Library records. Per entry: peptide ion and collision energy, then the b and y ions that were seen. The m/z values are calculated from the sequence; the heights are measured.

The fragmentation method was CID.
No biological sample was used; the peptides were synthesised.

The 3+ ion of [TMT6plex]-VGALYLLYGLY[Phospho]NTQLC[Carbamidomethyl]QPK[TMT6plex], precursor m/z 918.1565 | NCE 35
301.197,1.59 [y3²⁺]|329.239,3.18 [b1]|376.276,20.64 [y1]|381.212,3.18 [y4²⁺]|386.260,3.18 [b2]|437.755,3.18 [y5²⁺]|457.297,4.76 [b3]|473.328,100.00 [y2]|501.784,4.76 [y6²⁺]|552.308,4.76 [y7²⁺]
570.381,7.94 [b4]|601.387,28.59 [y3]|609.329,7.94 [y8²⁺]|730.844,9.53 [y9²⁺]|733.445,12.70 [b5]|761.418,71.43 [y4]|787.386,14.29 [y10²⁺]|815.897,19.05 [y11²⁺]|846.529,22.23 [b6]|874.502,50.81 [y5]
897.428,82.56 [y12²⁺]|953.970,1.59 [y13²⁺]|959.613,46.05 [b7]|1002.560,14.29 [y6]|1010.512,1.59 [y14²⁺]|1092.044,4.76 [y15²⁺]|1103.608,7.94 [y7]|1122.676,53.99 [b8]|1148.586,3.18 [y16²⁺]|1179.698,12.70 [b9]
1212.615,1.59 [y18²⁺]|1217.651,7.94 [y8]|1292.782,20.64 [b10]|1460.681,7.94 [y9]|1535.811,15.87 [b11]|1649.854,3.18 [b12]|1750.902,3.18 [b13]|1878.960,3.18 [b14]|1992.044,1.59 [b15]

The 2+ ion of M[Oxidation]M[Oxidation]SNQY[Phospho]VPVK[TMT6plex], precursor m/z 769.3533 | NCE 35
295.078,4.00 [b2]|376.276,21.00 [y1]|382.110,1.00 [b3]|475.344,2.00 [y2]|496.153,3.00 [b4]|572.397,100.00 [y3]|578.802,1.00 [y7²⁺]|622.318,2.00 [y8²⁺]|624.212,5.00 [b5]|671.465,18.99 [y4]
695.836,2.00 [y9²⁺]|867.241,8.00 [b6]|914.495,8.00 [y5]|966.310,39.99 [b7]|1042.554,2.00 [y6]|1156.596,3.00 [y7]|1162.431,10.00 [b9]|1243.629,5.00 [y8]

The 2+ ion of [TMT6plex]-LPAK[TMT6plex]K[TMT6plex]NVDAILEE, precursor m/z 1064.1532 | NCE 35
343.254,4.00 [b1]|670.455,5.00 [b6²⁺]|719.989,6.00 [b7²⁺]|777.503,100.00 [b8²⁺]|813.021,21.00 [b9²⁺]|868.602,4.00 [b4]|869.563,26.00 [b10²⁺]|893.030,22.00 [y12²⁺]|926.105,29.00 [b11²⁺]|990.627,41.99 [b12²⁺]
1225.860,1.00 [b5]|1259.704,2.00 [y9]|1553.998,1.00 [b8]|1785.052,8.00 [y12]

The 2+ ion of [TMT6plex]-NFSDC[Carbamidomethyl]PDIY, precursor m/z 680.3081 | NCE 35
344.213,5.27 [b1]|507.245,36.86 [y4]|578.314,5.27 [b3]|667.276,10.53 [y5]|693.341,15.79 [b4]|853.371,100.00 [b5]|1065.451,89.52 [b7]|1178.535,10.53 [b8]

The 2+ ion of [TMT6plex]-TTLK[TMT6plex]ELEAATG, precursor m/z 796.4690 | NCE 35
331.218,2.00 [b1]|432.266,2.00 [b2]|516.329,17.00 [b5²⁺]|545.350,2.00 [b3]|572.871,16.00 [b6²⁺]|637.392,72.02 [b7²⁺]|672.911,52.98 [b8²⁺]|708.429,100.00 [b9²⁺]|758.953,41.99 [b10²⁺]|902.608,2.00 [b4]
1031.650,2.00 [b5]|1047.588,3.00 [y8]|1144.734,2.00 [b6]|1160.672,1.00 [y9]|1261.720,4.00 [y10]|1273.777,2.00 [b7]|1344.814,1.00 [b8]

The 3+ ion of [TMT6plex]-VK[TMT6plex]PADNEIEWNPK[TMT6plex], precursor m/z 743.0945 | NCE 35
329.239,3.00 [b1]|343.752,4.00 [b2²⁺]|376.276,18.01 [y1]|427.797,3.00 [b4²⁺]|473.328,77.00 [y2]|485.310,64.01 [b5²⁺]|542.332,6.00 [b6²⁺]|587.371,21.00 [y3]|606.853,34.01 [b7²⁺]|663.395,46.00 [b8²⁺]
686.497,6.00 [b2]|722.867,2.00 [y10²⁺]|727.916,58.98 [b9²⁺]|773.451,23.00 [y4]|820.956,21.00 [b10²⁺]|854.586,1.00 [b4]|877.978,100.00 [b11²⁺]|902.493,16.00 [y5]|926.504,10.00 [b12²⁺]|950.022,4.00 [y12²⁺]
969.613,4.00 [b5]|1015.577,5.00 [y6]|1212.699,3.00 [b7]|1258.663,13.00 [y8]|1325.783,3.00 [b8]|1454.826,2.00 [b9]|1541.780,1.00 [y11]

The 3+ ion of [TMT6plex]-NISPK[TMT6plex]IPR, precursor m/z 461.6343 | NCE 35
175.119,10.00 [y1]|272.172,14.28 [y2]|344.213,17.14 [b1]|385.256,4.28 [y3]|420.287,14.28 [y5²⁺]|457.297,1.43 [b2]|463.803,1.43 [y6²⁺]|499.824,71.44 [b5²⁺]|520.345,15.71 [y7²⁺]|544.329,12.85 [b3]
556.366,100.00 [b6²⁺]|604.892,21.42 [b7²⁺]|839.566,4.28 [y5]|926.598,2.86 [y6]

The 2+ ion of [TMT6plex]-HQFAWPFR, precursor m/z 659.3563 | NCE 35
322.187,5.00 [y2]|338.682,1.00 [y5²⁺]|357.200,4.00 [b4²⁺]|367.229,33.01 [b1]|419.240,37.99 [y3]|450.240,7.00 [b5²⁺]|476.245,1.00 [y7²⁺]|495.288,31.01 [b2]|498.766,23.00 [b6²⁺]|572.300,4.00 [b7²⁺]
605.319,27.00 [y4]|642.356,34.01 [b3]|676.357,24.00 [y5]|713.393,66.02 [b4]|823.425,50.98 [y6]|899.473,100.00 [b5]|951.484,79.00 [y7]|996.525,3.00 [b6]|1143.594,26.00 [b7]

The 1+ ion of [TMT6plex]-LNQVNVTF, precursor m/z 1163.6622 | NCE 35
343.254,2.00 [b1]|457.297,8.00 [b2]|585.356,27.00 [b3]|684.424,35.01 [b4]|798.467,66.99 [b5]|897.536,100.00 [b6]|998.583,62.99 [b7]

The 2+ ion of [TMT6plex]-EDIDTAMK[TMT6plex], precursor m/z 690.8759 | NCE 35
359.213,14.00 [b1]|376.276,25.00 [y1]|474.240,85.01 [b2]|507.316,18.01 [y2]|578.353,14.00 [y3]|587.324,15.00 [b3]|679.401,100.00 [y4]|702.351,91.99 [b4]|794.428,25.00 [y5]|803.398,10.00 [b5]
874.436,17.00 [b6]|907.512,66.99 [y6]|1005.476,20.00 [b7]|1022.539,21.00 [y7]

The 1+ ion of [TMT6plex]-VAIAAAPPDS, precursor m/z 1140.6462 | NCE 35
329.239,2.00 [b1]|400.276,8.00 [b2]|415.182,3.00 [y4]|513.360,14.00 [b3]|584.397,23.00 [b4]|655.434,43.99 [b5]|726.471,100.00 [b6]|823.524,2.00 [b7]|1035.604,14.00 [b9]

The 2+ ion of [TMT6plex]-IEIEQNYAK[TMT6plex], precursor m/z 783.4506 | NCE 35
343.254,42.99 [b1]|376.276,50.98 [y1]|447.313,50.98 [y2]|472.297,100.00 [b2]|585.381,46.00 [b3]|610.376,35.01 [y3]|714.424,87.01 [b4]|724.419,35.01 [y4]|842.482,30.00 [b5]|852.478,62.99 [y5]
956.525,29.00 [b6]|981.520,60.99 [y6]|1094.604,50.00 [y7]|1119.588,38.99 [b7]|1190.625,46.00 [b8]|1223.647,64.99 [y8]

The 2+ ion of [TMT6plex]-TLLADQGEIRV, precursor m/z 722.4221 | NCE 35
287.171,2.44 [y5²⁺]|331.218,7.32 [b1]|387.271,24.39 [y3]|444.302,13.42 [b2]|557.386,17.08 [b3]|573.336,2.44 [y5]|628.423,10.97 [b4]|663.883,18.30 [b10²⁺]|701.394,92.68 [y6]|743.450,100.00 [b5]
816.421,6.10 [y7]|871.509,4.88 [b6]|887.458,12.19 [y8]|928.530,3.66 [b7]|1000.542,10.97 [y9]|1057.573,36.60 [b8]|1113.626,8.54 [y10]|1170.657,3.66 [b9]

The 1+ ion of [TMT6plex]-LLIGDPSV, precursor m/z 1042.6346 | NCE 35
343.254,3.00 [b1]|456.338,7.00 [b2]|569.422,9.00 [b3]|626.444,3.00 [b4]|700.388,2.00 [y7]|741.471,100.00 [b5]|925.556,6.00 [b7]